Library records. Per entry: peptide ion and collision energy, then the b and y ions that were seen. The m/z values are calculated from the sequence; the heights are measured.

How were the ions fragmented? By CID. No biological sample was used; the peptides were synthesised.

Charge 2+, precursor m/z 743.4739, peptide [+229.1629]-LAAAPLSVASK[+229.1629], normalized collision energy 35
343.254 17 b1
376.276 6 y1
414.291 21 b2
463.308 13 y2
465.795 1 y7^2
485.328 43 b3
534.345 19 y3
556.366 84 b4
633.413 6 y4
653.418 2 b5
720.445 13 y5
766.502 5 b6
833.529 3 y6
853.534 6 b7
930.582 100 y7
952.603 5 b8
1001.619 27 y8
1023.640 8 b9
1072.656 19 y9
1110.672 4 b10
1143.693 25 y10

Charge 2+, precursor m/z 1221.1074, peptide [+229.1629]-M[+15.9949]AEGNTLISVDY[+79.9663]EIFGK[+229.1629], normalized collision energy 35
376.276 8 y1
377.206 3 b1
433.297 4 y2
448.243 2 b2
577.285 4 b3
580.366 7 y3
634.307 4 b4
640.312 1 y8^2
683.828 2 y9^2
693.450 5 y4
740.370 1 y10^2
748.350 4 b5
822.492 4 y5
847.436 2 y12^2
849.397 8 b6
904.458 5 y13^2
932.968 3 y14^2
962.481 13 b7
997.490 4 y15^2
1033.008 8 y16^2
1065.522 28 y6
1075.566 26 b8
1162.598 21 b9
1180.549 100 y7
1261.666 6 b10
1279.617 6 y8
1366.649 30 y9
1376.693 14 b11
1479.733 12 y10
1592.817 3 y11
1693.865 3 y12
1748.765 2 b13
1807.908 3 y13
1861.849 2 b14
1864.930 5 y14

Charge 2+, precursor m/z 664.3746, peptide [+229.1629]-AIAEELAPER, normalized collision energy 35
301.207 42 b1
401.214 21 y3
414.291 34 b2
457.733 3 y8^2
472.251 16 y4
485.328 23 b3
585.336 82 y5
614.371 53 b4
714.378 43 y6
743.414 92 b5
843.421 21 y7
856.498 66 b6
914.458 56 y8
927.535 100 b7
1024.588 1 b8
1027.542 41 y9
1153.630 21 b9